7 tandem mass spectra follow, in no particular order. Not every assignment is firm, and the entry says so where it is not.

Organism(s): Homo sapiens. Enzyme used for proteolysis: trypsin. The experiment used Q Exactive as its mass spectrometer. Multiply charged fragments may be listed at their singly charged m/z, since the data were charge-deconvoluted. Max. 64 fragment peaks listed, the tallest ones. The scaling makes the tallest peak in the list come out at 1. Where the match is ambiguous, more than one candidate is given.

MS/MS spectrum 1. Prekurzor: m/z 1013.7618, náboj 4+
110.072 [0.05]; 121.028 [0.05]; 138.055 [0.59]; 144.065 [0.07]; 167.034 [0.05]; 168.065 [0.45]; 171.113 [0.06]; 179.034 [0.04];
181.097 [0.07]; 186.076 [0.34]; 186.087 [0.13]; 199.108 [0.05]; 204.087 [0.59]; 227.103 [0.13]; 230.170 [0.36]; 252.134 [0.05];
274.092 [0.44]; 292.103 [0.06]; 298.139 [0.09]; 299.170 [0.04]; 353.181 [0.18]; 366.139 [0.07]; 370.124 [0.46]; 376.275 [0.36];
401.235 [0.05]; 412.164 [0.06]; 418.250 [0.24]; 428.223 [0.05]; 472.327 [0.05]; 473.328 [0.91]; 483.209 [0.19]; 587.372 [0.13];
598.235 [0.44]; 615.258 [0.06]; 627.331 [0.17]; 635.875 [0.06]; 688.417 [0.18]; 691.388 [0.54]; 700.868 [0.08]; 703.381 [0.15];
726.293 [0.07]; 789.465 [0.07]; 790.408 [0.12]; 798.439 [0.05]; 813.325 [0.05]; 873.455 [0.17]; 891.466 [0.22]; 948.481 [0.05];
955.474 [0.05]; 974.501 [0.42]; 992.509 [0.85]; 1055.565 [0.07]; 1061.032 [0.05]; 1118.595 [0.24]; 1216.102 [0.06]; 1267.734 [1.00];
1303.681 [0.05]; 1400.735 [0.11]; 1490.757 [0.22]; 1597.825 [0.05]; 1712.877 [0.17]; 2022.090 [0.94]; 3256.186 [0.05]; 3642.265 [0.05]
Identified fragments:
376.275 → y(1) +K[+229.1629]
473.328 → y(2) +P
587.372 → y(3) +N
688.417 → y(4) +T
789.465 → y(5) +T
1118.595 → y(8) +SNQ
1303.681 → y(10) +GQ
1400.735 → y(11) +P
700.868 → y(11)++
418.250 → b(2) +[+229.1629]-ST
703.381 → b(5) +PST
790.408 → b(6) +S
891.466 → b(7) +T
992.509 → b(8) +T
1490.757 → b(13)
1597.825 → y(13)-H3PO4
873.455 → b(7)-H2O
974.501 → b(8)-H2O
299.170 → int LGQ
230.170 → cleaved tag
Match: [+229.1629]-STPSTSTTPTATQPTSLGQLAVQS[+79.9663]PGQSNQTTNPK[+229.1629], probability 55%; [+229.1629]-STPSTSTTPTATQPTS[+79.9663]LGQLAVQSPGQSNQTTNPK[+229.1629], probability 20%; [+229.1629]-STPSTSTTPTATQPT[+79.9663]SLGQLAVQSPGQSNQTTNPK[+229.1629], probability 10%; another sequence or form, probability 15%
From protein: Pogo transposable element with ZNF domain (POGZ, Q7Z3K3)
Neutral mass: 4051.018 Da

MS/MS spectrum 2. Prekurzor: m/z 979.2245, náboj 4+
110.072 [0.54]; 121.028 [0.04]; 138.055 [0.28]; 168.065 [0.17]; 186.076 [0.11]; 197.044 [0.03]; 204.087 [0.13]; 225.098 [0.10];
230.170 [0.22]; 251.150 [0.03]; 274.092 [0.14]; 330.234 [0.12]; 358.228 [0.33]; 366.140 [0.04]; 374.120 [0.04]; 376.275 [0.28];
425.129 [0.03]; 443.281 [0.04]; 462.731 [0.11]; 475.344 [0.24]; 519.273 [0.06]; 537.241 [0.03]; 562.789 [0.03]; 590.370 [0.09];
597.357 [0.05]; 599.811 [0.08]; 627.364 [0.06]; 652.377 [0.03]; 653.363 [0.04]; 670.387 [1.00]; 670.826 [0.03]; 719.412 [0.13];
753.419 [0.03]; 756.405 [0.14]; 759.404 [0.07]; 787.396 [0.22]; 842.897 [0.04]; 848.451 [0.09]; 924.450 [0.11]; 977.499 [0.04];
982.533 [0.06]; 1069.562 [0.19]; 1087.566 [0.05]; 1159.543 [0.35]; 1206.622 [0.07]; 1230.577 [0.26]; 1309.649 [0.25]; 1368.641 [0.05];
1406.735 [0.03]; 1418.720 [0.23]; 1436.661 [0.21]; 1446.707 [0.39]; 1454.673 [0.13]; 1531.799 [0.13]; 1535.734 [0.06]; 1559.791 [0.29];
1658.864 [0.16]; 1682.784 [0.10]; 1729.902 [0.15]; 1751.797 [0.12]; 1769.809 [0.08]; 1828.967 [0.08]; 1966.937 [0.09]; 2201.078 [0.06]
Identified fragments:
670.387 → y(6)
358.228 → b(1) +[+229.1629]-Q
627.364 → b(4) +PTA
756.405 → b(5) +E
1159.543 → b(10)
1230.577 → b(11) +A
1454.673 → b(13) +HS
1682.784 → b(15) +VE
1769.809 → b(16) +S
652.377 → y(6)-H2O
653.363 → y(6)-NH3
753.419 → y(7)-H3PO4
982.533 → y(10)-H3PO4
1069.562 → y(11)-H3PO4
1206.622 → y(12)-H3PO4
1406.735 → y(14)-H3PO4
1436.661 → b(13)-H2O
1535.734 → b(14)-H2O
1751.797 → b(16)-H2O
330.234 → a(1)
225.098 → int HS
251.150 → int LH
110.072 → H immonium
230.170 → cleaved tag
Match: [+229.1629]-QPTAEGSGSDAHSVESLTAQNLSLHSGTAT[+79.9663]PPLTSR, probability 80%; [+229.1629]-QPTAEGSGSDAHSVESLTAQNLSLHSGT[+79.9663]ATPPLTSR, probability 5%; another sequence or form, probability 15%
From protein: CAP-Gly domain-containing linker protein 2 (CLIP2, Q9UDT6)
Neutral mass: 3912.869 Da

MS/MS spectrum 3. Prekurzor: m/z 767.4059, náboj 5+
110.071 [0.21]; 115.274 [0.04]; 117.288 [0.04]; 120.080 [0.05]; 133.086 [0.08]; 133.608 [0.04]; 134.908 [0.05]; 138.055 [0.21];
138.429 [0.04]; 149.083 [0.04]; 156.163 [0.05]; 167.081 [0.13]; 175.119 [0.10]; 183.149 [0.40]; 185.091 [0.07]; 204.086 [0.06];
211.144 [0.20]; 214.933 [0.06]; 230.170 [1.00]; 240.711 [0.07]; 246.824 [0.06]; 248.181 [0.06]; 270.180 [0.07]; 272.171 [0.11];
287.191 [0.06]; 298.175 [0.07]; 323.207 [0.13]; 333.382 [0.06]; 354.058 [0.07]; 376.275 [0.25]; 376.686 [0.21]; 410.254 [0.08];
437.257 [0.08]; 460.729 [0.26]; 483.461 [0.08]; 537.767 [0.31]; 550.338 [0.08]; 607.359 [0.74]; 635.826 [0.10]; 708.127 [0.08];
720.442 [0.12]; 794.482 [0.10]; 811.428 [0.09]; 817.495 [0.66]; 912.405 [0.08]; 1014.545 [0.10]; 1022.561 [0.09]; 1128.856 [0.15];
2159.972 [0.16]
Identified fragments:
376.275 → y(1) +K[+229.1629]
550.338 → y(3) +SS
607.359 → y(4) +G
720.442 → y(5) +L
817.495 → y(6) +P
376.686 → b(5)++
460.729 → b(7)++ +PA
537.767 → b(9)++ +PG
635.826 → b(11)++ +PV
298.175 → int PSL
110.071 → H immonium
230.170 → cleaved tag
Match: [+229.1629]-RAS[+79.9663]AGPAPGPVVTAEGLHPSLPSPTGNSTPLGSSK[+229.1629], probability 90%
Modifications: a TMT 6/10/11-plex tag on the N-terminus, phosphorylation on S3 and a TMT 6/10/11-plex tag on K35
Calculated mass: 3831.9926 Da
Backbone bonds with an ion: 9 of 34
From protein: TBC1 domain family member 10B (TBC1D10B, Q4KMP7)
Neutral mass: 3831.993 Da

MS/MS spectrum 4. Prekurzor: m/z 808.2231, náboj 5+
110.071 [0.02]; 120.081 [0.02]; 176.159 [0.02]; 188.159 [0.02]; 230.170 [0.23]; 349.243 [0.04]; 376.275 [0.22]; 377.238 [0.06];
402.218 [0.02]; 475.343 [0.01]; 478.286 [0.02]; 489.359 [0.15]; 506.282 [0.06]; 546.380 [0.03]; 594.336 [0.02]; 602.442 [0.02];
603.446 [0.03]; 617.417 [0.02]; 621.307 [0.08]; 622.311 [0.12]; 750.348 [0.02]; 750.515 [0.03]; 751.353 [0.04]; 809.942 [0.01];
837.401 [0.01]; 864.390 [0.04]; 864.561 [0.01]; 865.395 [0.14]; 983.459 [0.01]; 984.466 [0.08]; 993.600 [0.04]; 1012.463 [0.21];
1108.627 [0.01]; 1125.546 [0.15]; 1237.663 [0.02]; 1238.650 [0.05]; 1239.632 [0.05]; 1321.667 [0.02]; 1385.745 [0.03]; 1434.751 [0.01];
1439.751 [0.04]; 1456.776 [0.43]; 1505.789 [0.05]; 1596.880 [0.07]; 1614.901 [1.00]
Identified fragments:
376.275 → y(1) +K[+229.1629]
475.343 → y(2) +V
546.380 → y(3) +A
617.417 → y(4) +A
402.218 → b(2) +[+229.1629]-GD
1321.667 → b(10)
1434.751 → b(11) +I
1505.789 → b(12) +A
809.942 → b(13)++ +I
110.071 → H immonium
230.170 → cleaved tag
Match: [+229.1629]-GDPQQQSITHIAIPQEAYNAVHVSGS[+79.9663]PTALAAVK[+229.1629], probability 50%; [+229.1629]-GDPQQQSITHIAIPQEAY[+79.9663]NAVHVSGSPTALAAVK[+229.1629], probability 15%; [+229.1629]-GDPQQQSITHIAIPQEAYNAVHVS[+79.9663]GSPTALAAVK[+229.1629], probability 15%; [+229.1629]-GDPQQQSITHIAIPQEAYNAVHVSGSPT[+79.9663]ALAAVK[+229.1629], probability 10%
From protein: Transcriptional regulator QRICH1 (QRICH1, Q2TAL8)
Neutral mass: 4036.079 Da

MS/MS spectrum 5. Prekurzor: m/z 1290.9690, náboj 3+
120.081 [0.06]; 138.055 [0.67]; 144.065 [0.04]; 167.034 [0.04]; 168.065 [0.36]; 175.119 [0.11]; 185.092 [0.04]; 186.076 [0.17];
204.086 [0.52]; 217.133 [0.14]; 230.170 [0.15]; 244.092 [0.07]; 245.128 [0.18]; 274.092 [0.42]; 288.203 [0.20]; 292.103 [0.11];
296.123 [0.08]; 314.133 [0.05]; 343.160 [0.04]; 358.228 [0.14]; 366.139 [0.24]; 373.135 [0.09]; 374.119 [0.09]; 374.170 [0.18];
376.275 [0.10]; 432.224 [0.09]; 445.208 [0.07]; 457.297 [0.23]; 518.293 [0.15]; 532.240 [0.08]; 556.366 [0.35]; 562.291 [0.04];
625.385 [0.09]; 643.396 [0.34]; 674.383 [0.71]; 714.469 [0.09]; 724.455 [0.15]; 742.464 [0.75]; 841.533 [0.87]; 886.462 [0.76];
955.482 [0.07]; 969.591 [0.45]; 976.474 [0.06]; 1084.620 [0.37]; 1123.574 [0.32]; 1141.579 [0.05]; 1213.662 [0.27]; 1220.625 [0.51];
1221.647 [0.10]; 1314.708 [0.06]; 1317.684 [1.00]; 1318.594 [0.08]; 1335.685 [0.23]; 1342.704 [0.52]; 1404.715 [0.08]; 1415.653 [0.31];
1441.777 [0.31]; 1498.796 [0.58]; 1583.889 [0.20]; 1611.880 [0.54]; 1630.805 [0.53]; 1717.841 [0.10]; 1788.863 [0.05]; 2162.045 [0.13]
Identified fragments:
175.119 → y(1) +R
288.203 → y(2) +I
518.293 → y(4) +TE
674.383 → y(6) +GV
886.462 → y(8) +PD
1318.594 → y(12)
1415.653 → y(13) +P
358.228 → b(1) +[+229.1629]-Q
457.297 → b(2) +V
556.366 → b(3) +V
643.396 → b(4) +S
742.464 → b(5) +V
841.533 → b(6) +V
969.591 → b(7) +Q
1084.620 → b(8) +D
1213.662 → b(9) +E
1342.704 → b(10) +E
1441.777 → b(11) +V
1498.796 → b(12) +G
1611.880 → b(13) +L
955.482 → y(9)-H3PO4
1123.574 → y(11)-H3PO4
562.291 → y(11)-H3PO4++
1220.625 → y(12)-H3PO4
1317.684 → y(13)-H3PO4
1404.715 → y(14)-H3PO4
1630.805 → y(16)-H3PO4
1717.841 → y(17)-H3PO4
1788.863 → y(18)-H3PO4
2162.045 → y(21)-H3PO4
625.385 → b(4)-H2O
724.455 → b(5)-H2O
714.469 → a(5)
1314.708 → a(10)
1583.889 → a(13)
185.092 → int SP
217.133 → int PF-CO
244.092 → int QD
245.128 → int PF
296.123 → int SPE-H2O
314.133 → int SPE
343.160 → int VQD
373.135 → int QDE
374.119 → int DEE
374.170 → int PFE
445.208 → int PFEA
532.240 → int PFEAS
120.081 → F immonium
230.170 → cleaved tag
Match: [+229.1629]-QVVSVVQDEEVGLPFEASPESPPPAS[+79.9663]PDGVTEIR, probability 99%
Modifications: a TMT 6/10/11-plex tag on the N-terminus and phosphorylation on S26
Calculated mass: 3869.8815 Da
Backbone bonds with an ion: 20 of 33
From protein: Protein Niban 2 (NIBAN2, Q96TA1)
Neutral mass: 3869.885 Da

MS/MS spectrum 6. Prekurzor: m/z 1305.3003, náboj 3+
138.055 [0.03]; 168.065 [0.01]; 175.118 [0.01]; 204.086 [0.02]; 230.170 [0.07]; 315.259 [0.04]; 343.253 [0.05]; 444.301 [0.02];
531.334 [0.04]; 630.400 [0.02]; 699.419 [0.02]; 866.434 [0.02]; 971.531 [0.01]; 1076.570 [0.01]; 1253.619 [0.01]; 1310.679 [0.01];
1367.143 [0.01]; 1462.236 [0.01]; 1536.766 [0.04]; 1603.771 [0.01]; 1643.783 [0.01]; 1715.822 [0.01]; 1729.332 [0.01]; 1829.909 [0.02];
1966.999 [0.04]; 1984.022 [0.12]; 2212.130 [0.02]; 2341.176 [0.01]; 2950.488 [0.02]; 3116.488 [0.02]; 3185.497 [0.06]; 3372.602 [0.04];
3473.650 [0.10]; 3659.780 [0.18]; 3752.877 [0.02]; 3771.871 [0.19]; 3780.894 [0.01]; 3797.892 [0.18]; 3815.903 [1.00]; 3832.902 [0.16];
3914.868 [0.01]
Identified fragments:
175.118 → y(1) +R
866.434 → y(7)
1076.570 → y(9) +PI
1310.679 → y(11) +AY
1536.766 → y(13) +PE
1984.022 → y(17)
343.253 → b(1) +[+229.1629]-I
444.301 → b(2) +T
531.334 → b(3) +S
630.400 → b(4) +V
1966.999 → y(17)-NH3
3372.602 → y(30)-H3PO4
3473.650 → y(31)-H3PO4
699.419 → b(5)-H3PO4
971.531 → b(8)-H3PO4
1603.771 → b(13)-H3PO4
1253.619 → b(21)-H3PO4++
2950.488 → b(25)-H3PO4
1729.332 → b(29)-H2O++
315.259 → a(1)
230.170 → cleaved tag
Match: [+229.1629]-ITSVS[+79.9663]TGNLC[+57.0215]TEEQTPPPRPEAYPIPTQTYTR, probability 60%; [+229.1629]-ITSVST[+79.9663]GNLC[+57.0215]TEEQTPPPRPEAYPIPTQTYTR, probability 20%; another sequence or form, probability 20%
From protein: Afadin (AFDN, P55196)
Neutral mass: 3912.879 Da

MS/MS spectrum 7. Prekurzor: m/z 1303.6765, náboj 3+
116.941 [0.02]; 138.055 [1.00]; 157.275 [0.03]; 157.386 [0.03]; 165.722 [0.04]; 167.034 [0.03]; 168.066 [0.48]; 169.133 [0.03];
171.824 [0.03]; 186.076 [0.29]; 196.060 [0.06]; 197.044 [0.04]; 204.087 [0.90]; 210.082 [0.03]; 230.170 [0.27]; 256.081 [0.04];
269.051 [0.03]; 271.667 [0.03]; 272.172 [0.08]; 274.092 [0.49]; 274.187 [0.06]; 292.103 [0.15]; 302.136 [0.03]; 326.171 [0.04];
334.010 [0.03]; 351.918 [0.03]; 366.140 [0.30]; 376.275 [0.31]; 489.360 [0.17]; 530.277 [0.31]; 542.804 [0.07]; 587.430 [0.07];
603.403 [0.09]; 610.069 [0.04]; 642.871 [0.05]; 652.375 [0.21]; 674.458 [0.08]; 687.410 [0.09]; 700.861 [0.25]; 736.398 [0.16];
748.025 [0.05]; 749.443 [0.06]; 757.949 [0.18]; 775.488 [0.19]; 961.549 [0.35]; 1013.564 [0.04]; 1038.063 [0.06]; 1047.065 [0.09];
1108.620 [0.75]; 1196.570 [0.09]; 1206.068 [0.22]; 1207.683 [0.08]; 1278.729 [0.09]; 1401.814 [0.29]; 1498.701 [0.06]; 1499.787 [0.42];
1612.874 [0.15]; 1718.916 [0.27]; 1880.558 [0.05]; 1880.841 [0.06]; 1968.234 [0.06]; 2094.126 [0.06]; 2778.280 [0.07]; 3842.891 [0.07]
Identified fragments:
376.275 → y(1) +K[+229.1629]
489.360 → y(2) +L
603.403 → y(3) +N
775.488 → y(5) +AT
961.549 → y(7) +GE
1108.620 → y(8) +F
1207.683 → y(9) +V
1278.729 → y(10) +A
1718.916 → y(14)
587.430 → b(1) +[+229.1629]-K[+229.1629]
674.458 → b(2) +S
700.861 → b(9)++
1499.787 → b(10) +V
1612.874 → b(11) +L
1401.814 → b(10)-H3PO4
757.949 → b(11)-H3PO4++
1047.065 → b(16)-H3PO4++
302.136 → int EAT
326.171 → int PVE
230.170 → cleaved tag
Match: [+229.1629]-K[+229.1629]SSTGSIS[+79.9663]NVLFSTQDPVEDAVFGEATNLK[+229.1629], probability 35%; [+229.1629]-K[+229.1629]SSTGS[+79.9663]ISNVLFSTQDPVEDAVFGEATNLK[+229.1629], probability 25%; [+229.1629]-K[+229.1629]SS[+79.9663]TGSISNVLFSTQDPVEDAVFGEATNLK[+229.1629], probability 15%; [+229.1629]-K[+229.1629]SST[+79.9663]GSISNVLFSTQDPVEDAVFGEATNLK[+229.1629], probability 10%
From protein: DENN domain-containing protein 4C (DENND4C, Q5VZ89)
Neutral mass: 3908.008 Da